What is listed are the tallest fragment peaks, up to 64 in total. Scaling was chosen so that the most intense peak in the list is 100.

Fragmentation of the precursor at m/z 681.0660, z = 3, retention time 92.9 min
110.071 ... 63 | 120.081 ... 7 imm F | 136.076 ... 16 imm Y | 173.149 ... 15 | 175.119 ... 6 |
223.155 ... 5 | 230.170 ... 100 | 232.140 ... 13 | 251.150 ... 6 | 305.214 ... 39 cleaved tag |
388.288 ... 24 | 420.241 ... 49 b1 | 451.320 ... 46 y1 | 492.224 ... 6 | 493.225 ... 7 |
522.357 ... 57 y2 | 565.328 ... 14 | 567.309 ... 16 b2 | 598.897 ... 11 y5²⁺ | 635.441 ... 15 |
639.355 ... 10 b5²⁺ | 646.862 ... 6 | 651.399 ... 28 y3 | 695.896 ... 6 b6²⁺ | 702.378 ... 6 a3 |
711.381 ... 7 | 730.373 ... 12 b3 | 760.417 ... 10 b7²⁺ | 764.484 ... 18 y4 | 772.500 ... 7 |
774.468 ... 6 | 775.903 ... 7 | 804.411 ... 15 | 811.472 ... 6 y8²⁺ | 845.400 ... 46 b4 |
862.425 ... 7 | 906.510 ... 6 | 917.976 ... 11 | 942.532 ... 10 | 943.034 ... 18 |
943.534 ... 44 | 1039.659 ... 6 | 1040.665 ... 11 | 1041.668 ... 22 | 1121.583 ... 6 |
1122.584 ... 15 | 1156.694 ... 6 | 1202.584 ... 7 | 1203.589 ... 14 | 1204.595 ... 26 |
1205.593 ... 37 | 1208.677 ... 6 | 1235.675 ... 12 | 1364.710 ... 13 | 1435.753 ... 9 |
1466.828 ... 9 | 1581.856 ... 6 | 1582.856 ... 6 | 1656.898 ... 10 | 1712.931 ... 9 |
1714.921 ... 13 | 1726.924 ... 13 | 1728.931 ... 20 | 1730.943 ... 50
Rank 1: [TMTpro]-DFYDK[TMTpro]IEAK[TMTpro]
Match confidence: secure, 99%
Close rivals: nothing close
Modified residues: a TMTpro tag on the N-terminus, a TMTpro tag on K5 and a TMTpro tag on K9
Explained intensity: 34%
Bonds covered: 8 of 8
Protein match: Cytoskeleton-associated protein 5 (CKAP5, Q14008)
Protein positions: 283-291
Species: Homo sapiens
Measured neutral mass: 2040.176 Da

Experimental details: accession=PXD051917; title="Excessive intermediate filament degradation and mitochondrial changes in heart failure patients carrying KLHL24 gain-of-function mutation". Sample: Homo sapiens. The proteins had been digested by trypsin. The measurements used Orbitrap Exploris 480 as the mass spectrometer and HCD for fragmentation.